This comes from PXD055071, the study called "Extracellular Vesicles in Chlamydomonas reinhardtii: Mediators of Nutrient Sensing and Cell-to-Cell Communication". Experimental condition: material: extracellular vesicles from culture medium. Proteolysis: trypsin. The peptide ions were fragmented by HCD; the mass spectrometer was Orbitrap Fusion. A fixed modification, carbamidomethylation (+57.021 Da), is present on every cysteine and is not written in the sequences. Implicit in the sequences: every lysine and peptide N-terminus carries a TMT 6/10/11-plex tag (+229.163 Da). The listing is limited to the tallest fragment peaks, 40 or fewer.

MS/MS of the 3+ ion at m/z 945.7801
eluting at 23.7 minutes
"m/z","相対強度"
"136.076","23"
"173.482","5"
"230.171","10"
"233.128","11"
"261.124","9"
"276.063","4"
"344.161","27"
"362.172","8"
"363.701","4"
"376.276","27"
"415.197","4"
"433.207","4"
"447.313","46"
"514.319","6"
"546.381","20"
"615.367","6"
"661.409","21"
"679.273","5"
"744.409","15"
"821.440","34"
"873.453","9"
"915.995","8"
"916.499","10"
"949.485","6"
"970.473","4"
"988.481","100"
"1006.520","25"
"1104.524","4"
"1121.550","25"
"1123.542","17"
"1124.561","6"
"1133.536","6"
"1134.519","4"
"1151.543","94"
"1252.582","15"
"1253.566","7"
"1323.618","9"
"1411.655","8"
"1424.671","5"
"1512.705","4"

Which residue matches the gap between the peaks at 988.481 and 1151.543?
Gap: 163.062 | Match: tyrosine (Y) | Residue mass: 163.063

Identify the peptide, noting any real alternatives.
GINTEEDYPYTAMDGQCDVAK
Confidence in the match: very strong

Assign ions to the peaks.
mz,ion
136.076,imm. Y
230.171,tag ion
233.128,internal-YP-CO
261.124,internal-YP
276.063,internal-CD
344.161,internal-PYT-H2O
362.172,internal-PYT
376.276,y1
433.207,internal-PYTA
447.313,y2
514.319,b3
546.381,y3
615.367,b4
661.409,y4
679.273,internal-PYTAMD
744.409,b5
821.440,y5
873.453,b6
970.473,b7-H2O
988.481,b7
1006.520,y7
1104.524,y8-NH3
1121.550,y8
1123.542,a8
1133.536,b8-H2O
1134.519,b8-NH3
1151.543,b8
1252.582,y9
1323.618,y10
1411.655,b10
1424.671,y11
1512.705,b11

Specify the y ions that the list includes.
y1, y2, y3, y4, y5, y7, y8, y9, y10 and y11.

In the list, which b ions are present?
b3, b4, b5, b6, b7, b8, b10 and b11.

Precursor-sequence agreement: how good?
The calculated m/z equals 945.7788; accordingly, the error equals +1.4 ppm.